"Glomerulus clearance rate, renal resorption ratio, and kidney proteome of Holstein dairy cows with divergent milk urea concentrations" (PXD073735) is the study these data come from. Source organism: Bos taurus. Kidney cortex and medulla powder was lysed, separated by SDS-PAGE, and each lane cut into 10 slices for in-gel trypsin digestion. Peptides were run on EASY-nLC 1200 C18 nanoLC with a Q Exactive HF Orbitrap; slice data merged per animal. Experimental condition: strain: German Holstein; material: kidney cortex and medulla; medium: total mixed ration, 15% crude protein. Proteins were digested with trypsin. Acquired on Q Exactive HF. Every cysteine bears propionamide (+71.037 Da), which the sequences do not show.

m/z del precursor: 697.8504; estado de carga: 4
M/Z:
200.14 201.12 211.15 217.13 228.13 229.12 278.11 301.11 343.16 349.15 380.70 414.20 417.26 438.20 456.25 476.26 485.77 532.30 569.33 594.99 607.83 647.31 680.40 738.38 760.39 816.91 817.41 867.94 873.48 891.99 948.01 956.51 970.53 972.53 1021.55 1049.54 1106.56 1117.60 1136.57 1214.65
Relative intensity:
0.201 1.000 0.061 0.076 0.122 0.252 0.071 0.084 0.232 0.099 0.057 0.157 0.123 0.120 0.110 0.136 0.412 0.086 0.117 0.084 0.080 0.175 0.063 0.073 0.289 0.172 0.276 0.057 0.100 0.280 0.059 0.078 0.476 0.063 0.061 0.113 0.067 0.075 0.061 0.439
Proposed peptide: DINAYNGEEPTEKLPFPIIDDKNR (confidence 0.99)
Modified residues: none | Formula: C123H190N32O42 | Theoretical neutral mass: 2787.3715 Da | Intensity explained: 81% | Cleavages seen: 14 of 23 | From protein: Peroxiredoxin-6 (PRDX6, O77834) | Location: 85-108 | Precursor neutral mass: 2787.372 Da | Order not shown by the fragments: D1-I2, G7-E8, P10-L14, K22-R24
Fragment assignments: 201.12 = a2, 970.53 = y8, 1214.65 = y10, 485.77 = y8++, 760.39 = y6, 891.99 = y15++, 229.12 = b2, 343.16 = b3, 200.14 = internal IN-CO, 647.31 = y5, 414.20 = b4, 417.26 = y3, 228.13 = internal IN, 569.33 = internal PTEKL, 1049.54 = y18++, 456.25 = internal PTEK, 873.48 = y7, 349.15 = internal NAY, 301.11 = internal NGE, 594.99 = y15+++, 607.83 = y10++, 956.51 = y16++, 1117.60 = y9, 278.11 = internal YN, 1106.56 = y19++, 211.15 = internal LP, 948.01 = y16-NH3++, 380.70 = y6++